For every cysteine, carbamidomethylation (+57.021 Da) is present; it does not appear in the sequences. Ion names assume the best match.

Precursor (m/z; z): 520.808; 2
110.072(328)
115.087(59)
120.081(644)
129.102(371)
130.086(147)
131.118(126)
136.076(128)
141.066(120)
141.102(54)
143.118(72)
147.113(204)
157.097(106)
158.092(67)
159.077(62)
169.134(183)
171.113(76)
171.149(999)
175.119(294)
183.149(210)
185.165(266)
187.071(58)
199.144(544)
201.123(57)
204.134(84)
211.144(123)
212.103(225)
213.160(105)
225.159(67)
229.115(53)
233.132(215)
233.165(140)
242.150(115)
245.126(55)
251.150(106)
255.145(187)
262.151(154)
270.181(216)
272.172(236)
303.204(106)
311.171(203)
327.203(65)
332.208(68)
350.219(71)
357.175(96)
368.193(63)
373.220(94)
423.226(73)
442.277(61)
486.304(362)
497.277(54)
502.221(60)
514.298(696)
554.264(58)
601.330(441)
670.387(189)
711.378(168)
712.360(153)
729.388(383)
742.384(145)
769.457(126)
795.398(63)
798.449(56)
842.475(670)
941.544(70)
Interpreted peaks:
m/z 175.119: y1
m/z 272.172: y2
m/z 373.220: y3
m/z 486.304: y4
m/z 601.330: y5
m/z 729.388: y6
m/z 842.475: y7
m/z 941.544: y8
m/z 199.144: b2
m/z 158.092: y1-NH3
m/z 255.145: y2-NH3
m/z 711.378: y6-H2O
m/z 712.360: y6-NH3
m/z 171.149: a2
m/z 185.165: VL-CO internal
m/z 213.160: VL internal
m/z 242.150: LQ internal
m/z 357.175: LQD internal
Interpretation: VVLQDLTPR (prob. 99%)
Molecular formula: C46H81N13O14
Theoretical neutral mass: 1039.6026 Da
Bonds covered: 8 of 8
From protein: Isoleucine--tRNA ligase, cytoplasmic (LOC118274277, A0A2H1W1Y2)
Protein's organism: Spodoptera frugiperda
Specificity: one end was not made by the enzyme
Stretches of unproven order: none

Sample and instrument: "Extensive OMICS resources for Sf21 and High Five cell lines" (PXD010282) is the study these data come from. Species in the dataset: Spodoptera frugiperda and Trichoplusia ni. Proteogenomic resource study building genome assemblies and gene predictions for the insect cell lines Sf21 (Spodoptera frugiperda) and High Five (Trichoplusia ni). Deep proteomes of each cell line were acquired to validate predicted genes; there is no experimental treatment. The sample: strain: Sf21; material: cells; extract: tryptic peptides, high pH reversed-phase prefractionated; method: MaxQuant Andromeda peak list, HCD FTMS. Proteolysis was carried out with trypsin. Where isotope peaks gave a fragment's charge, it was converted to its singly charged m/z.